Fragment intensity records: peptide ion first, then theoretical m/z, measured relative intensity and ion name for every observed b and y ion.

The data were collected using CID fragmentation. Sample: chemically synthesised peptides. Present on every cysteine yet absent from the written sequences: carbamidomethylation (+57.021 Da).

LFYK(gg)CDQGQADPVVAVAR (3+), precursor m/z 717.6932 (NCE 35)
1. 246.156; 5% "y(2)"
2. 261.160; 19% "b(2)"
3. 345.224; 9% "y(3)"
4. 356.229; 27% "y(7)^2+"
5. 413.743; 4% "y(8)^2+"
6. 416.262; 23% "y(4)"
7. 424.223; 11% "b(3)"
8. 471.213; 2% "b(6)^2+"
9. 513.291; 4% "y(10)^2+"
10. 515.330; 36% "y(5)"
11. 535.242; 5% "b(7)^2+"
12. 541.801; 2% "y(11)^2+"
13. 563.753; 4% "b(8)^2+"
14. 605.831; 6% "y(12)^2+"
15. 614.398; 14% "y(6)"
16. 627.782; 21% "b(9)^2+"
17. 663.301; 30% "b(10)^2+"
18. 666.361; 25% "b(4)"
19. 711.451; 100% "y(7)"
20. 743.359; 22% "y(14)^2+"
21. 769.341; 2% "b(12)^2+"
22. 818.875; 13% "b(13)^2+"
23. 826.392; 61% "b(5)"
24. 864.428; 45% "y(15)^2+"
25. 868.409; 11% "b(14)^2+"
26. 897.515; 51% "y(9)"
27. 903.928; 5% "b(15)^2+"
28. 941.419; 9% "b(6)"
29. 945.960; 66% "y(16)^2+"
30. 953.462; 6% "b(16)^2+"
31. 988.980; 1% "b(17)^2+"
32. 1019.494; 8% "y(17)^2+"
33. 1025.574; 4% "y(10)"
34. 1069.477; 13% "b(7)"
35. 1082.595; 5% "y(11)"
36. 1126.499; 5% "b(8)"
37. 1210.654; 1% "y(12)"
38. 1254.557; 2% "b(9)"
39. 1325.594; 3% "b(10)"
40. 1440.621; 10% "b(11)"

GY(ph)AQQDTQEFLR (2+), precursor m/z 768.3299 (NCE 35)
1. 288.203; 17% "y(2)"
2. 301.058; 30% "b(2)"
3. 372.096; 33% "b(3)"
4. 435.271; 39% "y(3)"
5. 454.727; 2% "y(7)^2+"
6. 500.154; 44% "b(4)"
7. 518.757; 3% "y(8)^2+"
8. 564.314; 44% "y(4)"
9. 582.786; 5% "y(9)^2+"
10. 618.304; 29% "y(10)^2+"
11. 628.213; 39% "b(5)"
12. 692.373; 33% "y(5)"
13. 739.819; 57% "y(11)^2+"
14. 743.240; 25% "b(6)"
15. 793.420; 46% "y(6)"
16. 844.287; 14% "b(7)"
17. 908.447; 96% "y(7)"
18. 972.346; 19% "b(8)"
19. 1036.506; 100% "y(8)"
20. 1101.388; 24% "b(9)"
21. 1164.564; 30% "y(9)"
22. 1235.601; 25% "y(10)"
23. 1248.457; 16% "b(10)"
24. 1361.541; 31% "b(11)"

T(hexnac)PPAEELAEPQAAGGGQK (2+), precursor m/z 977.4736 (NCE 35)
1. 389.214; 1% "y(4)"
2. 446.236; 10% "y(5)"
3. 517.273; 6% "y(6)"
4. 588.310; 4% "y(7)"
5. 776.884; 27% "y(16)^2+"
6. 813.421; 100% "y(9)"
7. 825.410; 6% "y(17)^2+"
8. 941.446; 2% "b(7)"
9. 942.464; 41% "y(10)"
10. 1013.501; 25% "y(11)"
11. 1126.585; 9% "y(12)"
12. 1141.526; 4% "b(9)"
13. 1255.628; 6% "y(13)"
14. 1384.670; 6% "y(14)"
15. 1552.760; 9% "y(16)"

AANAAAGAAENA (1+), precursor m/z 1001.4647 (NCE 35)
1. 328.162; 3% "b(4)"
2. 333.140; 1% "y(3)"
3. 399.199; 2% "b(5)"
4. 404.178; 2% "y(4)"
5. 470.236; 6% "b(6)"
6. 475.215; 3% "y(5)"
7. 527.257; 6% "b(7)"
8. 532.236; 17% "y(6)"
9. 598.294; 46% "b(8)"
10. 603.273; 28% "y(7)"
11. 669.331; 48% "b(9)"
12. 674.310; 10% "y(8)"
13. 745.348; 7% "y(9)"
14. 798.374; 100% "b(10)"
15. 859.390; 14% "y(10)"
16. 912.417; 81% "b(11)"
17. 930.428; 11% "y(11)"

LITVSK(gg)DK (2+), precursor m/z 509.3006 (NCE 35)
1. 227.175; 24% "b(2)"
2. 262.140; 2% "y(2)"
3. 328.223; 9% "b(3)"
4. 378.734; 2% "b(6)^2+"
5. 396.217; 11% "y(6)^2+"
6. 427.292; 5% "b(4)"
7. 436.248; 1% "b(7)^2+"
8. 452.759; 17% "y(7)^2+"
9. 504.278; 4% "y(3)"
10. 591.310; 38% "y(4)"
11. 690.378; 17% "y(5)"
12. 756.461; 2% "b(6)"
13. 791.426; 100% "y(6)"
14. 871.488; 5% "b(7)"
15. 904.510; 1% "y(7)"

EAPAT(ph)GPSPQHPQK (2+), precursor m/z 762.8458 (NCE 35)
1. 275.171; 2% "y(2)"
2. 372.224; 17% "y(3)"
3. 411.217; 1% "y(7)^2+"
4. 459.743; 3% "y(8)^2+"
5. 488.254; 16% "y(9)^2+"
6. 509.283; 9% "y(4)"
7. 550.191; 1% "b(5)"
8. 577.237; 2% "b(11)^2+"
9. 578.761; 8% "y(10)^2+"
10. 607.212; 4% "b(6)"
11. 614.280; 27% "y(11)^2+"
12. 662.806; 100% "y(12)^2+"
13. 689.793; 9% "b(13)^2+"
14. 698.324; 17% "y(13)^2+"
15. 704.265; 8% "b(7)"
16. 734.394; 13% "y(6)"
17. 821.426; 3% "y(7)"
18. 888.350; 1% "b(9)"
19. 918.479; 7% "y(8)"
20. 975.501; 57% "y(9)"
21. 1016.408; 2% "b(10)"
22. 1153.467; 4% "b(11)"
23. 1156.515; 2% "y(10)"
24. 1250.520; 2% "b(12)"
25. 1378.579; 3% "b(13)"
26. 1395.642; 1% "y(13)"

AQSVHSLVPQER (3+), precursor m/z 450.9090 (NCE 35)
1. 200.103; 8% "b(2)"
2. 265.140; 66% "y(4)^2+"
3. 304.162; 2% "y(2)"
4. 314.674; 5% "y(5)^2+"
5. 362.193; 5% "b(7)^2+"
6. 411.727; 51% "b(8)^2+"
7. 414.732; 2% "y(7)^2+"
8. 432.220; 4% "y(3)"
9. 483.262; 2% "y(8)^2+"
10. 523.262; 1% "b(5)"
11. 524.283; 2% "b(10)^2+"
12. 529.273; 100% "y(4)"
13. 532.796; 4% "y(9)^2+"
14. 576.312; 63% "y(10)^2+"
15. 628.341; 6% "y(5)"
16. 640.341; 1% "y(11)^2+"
17. 723.378; 10% "b(7)"
18. 822.447; 19% "b(8)"

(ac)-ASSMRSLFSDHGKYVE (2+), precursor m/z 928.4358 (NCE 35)
1. 410.192; 1% "y(3)"
2. 467.717; 8% "y(8)^2+"
3. 505.242; 2% "b(9)^2+"
4. 538.287; 6% "y(4)"
5. 575.261; 8% "b(5)"
6. 595.309; 10% "y(5)"
7. 631.285; 11% "b(11)^2+"
8. 659.796; 15% "b(12)^2+"
9. 662.293; 3% "b(6)"
10. 719.360; 2% "y(12)^2+"
11. 723.843; 59% "b(13)^2+"
12. 732.367; 47% "y(6)"
13. 775.377; 12% "b(7)"
14. 784.880; 2% "y(13)^2+"
15. 805.375; 32% "b(14)^2+"
16. 828.396; 2% "y(14)^2+"
17. 847.394; 4% "y(7)"
18. 854.909; 90% "b(15)^2+"
19. 871.912; 10% "y(15)^2+"
20. 922.445; 1% "b(8)"
21. 934.427; 3% "y(8)"
22. 1009.477; 8% "b(9)"
23. 1081.495; 5% "y(9)"
24. 1124.504; 100% "b(10)"
25. 1261.563; 22% "b(11)"
26. 1281.611; 3% "y(11)"
27. 1318.584; 8% "b(12)"
28. 1437.712; 1% "y(12)"
29. 1446.679; 3% "b(13)"

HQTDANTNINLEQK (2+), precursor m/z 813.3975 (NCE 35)
1. 266.125; 13% "b(2)"
2. 275.171; 6% "y(2)"
3. 367.172; 2% "b(3)"
4. 404.214; 6% "y(3)"
5. 482.199; 21% "b(4)"
6. 517.298; 11% "y(4)"
7. 553.237; 9% "b(5)"
8. 555.252; 4% "b(10)^2+"
9. 611.794; 11% "b(11)^2+"
10. 630.315; 2% "y(11)^2+"
11. 631.341; 40% "y(5)"
12. 667.279; 11% "b(6)"
13. 740.345; 6% "b(13)^2+"
14. 744.425; 32% "y(6)"
15. 768.327; 11% "b(7)"
16. 858.468; 15% "y(7)"
17. 882.370; 13% "b(8)"
18. 959.516; 25% "y(8)"
19. 995.454; 28% "b(9)"
20. 1073.559; 26% "y(9)"
21. 1109.497; 15% "b(10)"
22. 1144.596; 47% "y(10)"
23. 1222.581; 21% "b(11)"
24. 1259.623; 25% "y(11)"
25. 1351.624; 42% "b(12)"
26. 1360.670; 100% "y(12)"
27. 1479.682; 13% "b(13)"
28. 1488.729; 9% "y(13)"

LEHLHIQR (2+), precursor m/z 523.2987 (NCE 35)
1. 175.119; 4% "y(1)"
2. 243.134; 2% "b(2)"
3. 303.178; 9% "y(2)"
4. 333.706; 2% "y(5)^2+"
5. 380.193; 24% "b(3)"
6. 402.235; 100% "y(6)^2+"
7. 416.262; 16% "y(3)"
8. 466.757; 9% "y(7)^2+"
9. 493.277; 18% "b(4)"
10. 553.320; 53% "y(4)"
11. 630.336; 8% "b(5)"
12. 666.405; 29% "y(5)"
13. 743.420; 8% "b(6)"
14. 803.464; 12% "y(6)"
15. 871.478; 7% "b(7)"

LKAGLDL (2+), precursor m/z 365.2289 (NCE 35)
1. 132.102; 19% "y(1)"
2. 242.186; 66% "b(2)"
3. 247.129; 31% "y(2)"
4. 299.682; 17% "b(6)^2+"
5. 313.223; 17% "b(3)"
6. 370.245; 2% "b(4)"
7. 417.234; 2% "y(4)"
8. 483.329; 23% "b(5)"
9. 488.271; 100% "y(5)"
10. 598.356; 65% "b(6)"
11. 616.366; 32% "y(6)"

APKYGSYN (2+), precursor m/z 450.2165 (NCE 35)
1. 133.061; 8% "y(1)"
2. 169.097; 5% "b(2)"
3. 296.124; 7% "y(2)"
4. 297.192; 9% "b(3)"
5. 366.172; 2% "y(6)^2+"
6. 383.156; 2% "y(3)"
7. 384.190; 2% "b(7)^2+"
8. 414.698; 100% "y(7)^2+"
9. 440.178; 17% "y(4)"
10. 460.255; 3% "b(4)"
11. 517.277; 3% "b(5)"
12. 603.241; 10% "y(5)"
13. 604.309; 11% "b(6)"
14. 731.336; 26% "y(6)"
15. 767.372; 38% "b(7)"
16. 828.389; 6% "y(7)"